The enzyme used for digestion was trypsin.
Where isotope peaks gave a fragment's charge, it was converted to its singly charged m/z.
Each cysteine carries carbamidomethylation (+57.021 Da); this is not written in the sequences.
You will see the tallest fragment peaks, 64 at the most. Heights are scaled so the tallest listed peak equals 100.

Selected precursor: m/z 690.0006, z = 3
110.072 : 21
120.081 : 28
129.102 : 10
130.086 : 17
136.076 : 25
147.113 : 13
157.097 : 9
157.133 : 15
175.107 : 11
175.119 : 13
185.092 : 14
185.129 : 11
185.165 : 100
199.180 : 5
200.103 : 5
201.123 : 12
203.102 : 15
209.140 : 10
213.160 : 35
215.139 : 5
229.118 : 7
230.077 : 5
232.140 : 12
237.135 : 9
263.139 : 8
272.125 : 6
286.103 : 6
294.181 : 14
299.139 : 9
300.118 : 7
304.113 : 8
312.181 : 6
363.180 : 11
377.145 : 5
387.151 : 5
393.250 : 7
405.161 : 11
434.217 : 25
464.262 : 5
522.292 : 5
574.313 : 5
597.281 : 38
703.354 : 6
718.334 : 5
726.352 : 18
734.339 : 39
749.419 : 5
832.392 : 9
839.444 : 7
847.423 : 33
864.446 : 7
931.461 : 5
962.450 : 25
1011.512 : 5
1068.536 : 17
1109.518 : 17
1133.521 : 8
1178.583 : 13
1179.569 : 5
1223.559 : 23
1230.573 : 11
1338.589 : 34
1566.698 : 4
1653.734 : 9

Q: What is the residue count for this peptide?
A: Peptide length = 18 residues.

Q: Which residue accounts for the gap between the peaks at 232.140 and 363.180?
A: For a gap of 131.040, the match is methionine (M), with residue mass 131.040.

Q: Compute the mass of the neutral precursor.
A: Taking the proton mass 1.00728 off the m/z and then multiplying by 3 gives 2066.980 Da.

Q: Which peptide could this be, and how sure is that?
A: VITTSDIDNFDLHYAMGR 99%

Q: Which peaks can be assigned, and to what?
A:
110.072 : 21 imm. H
120.081 : 28 imm. F
129.102 : 10 ?
130.086 : 17 ?
136.076 : 25 imm. Y
147.113 : 13 ?
157.097 : 9 ?
157.133 : 15 ?
175.107 : 11 int. TT-CO
175.119 : 13 y1
185.092 : 14 int. TT-H2O
185.129 : 11 ?
185.165 : 100 a2
199.180 : 5 ?
200.103 : 5 ?
201.123 : 12 int. DI-CO
203.102 : 15 int. TT
209.140 : 10 ?
213.160 : 35 b2
215.139 : 5 int. IT
229.118 : 7 int. DI
230.077 : 5 int. DN
232.140 : 12 y2
237.135 : 9 ?
263.139 : 8 ?
272.125 : 6 ?
286.103 : 6 int. TSD-H2O
294.181 : 14 ?
299.139 : 9 ?
300.118 : 7 ?
304.113 : 8 int. TSD
312.181 : 6 ?
363.180 : 11 y3
377.145 : 5 int. DNF
387.151 : 5 ?
393.250 : 7 ?
405.161 : 11 int. TTSD
434.217 : 25 y4
464.262 : 5 ?
522.292 : 5 ?
574.313 : 5 ?
597.281 : 38 y5
703.354 : 6 ?
718.334 : 5 ?
726.352 : 18 ?
734.339 : 39 y6
749.419 : 5 ?
832.392 : 9 ?
839.444 : 7 ?
847.423 : 33 y7
864.446 : 7 ?
931.461 : 5 ?
962.450 : 25 y8
1011.512 : 5 ?
1068.536 : 17 ?
1109.518 : 17 y9
1133.521 : 8 ?
1178.583 : 13 ?
1179.569 : 5 ?
1223.559 : 23 y10
1230.573 : 11 ?
1338.589 : 34 y11
1566.698 : 4 y13
1653.734 : 9 y14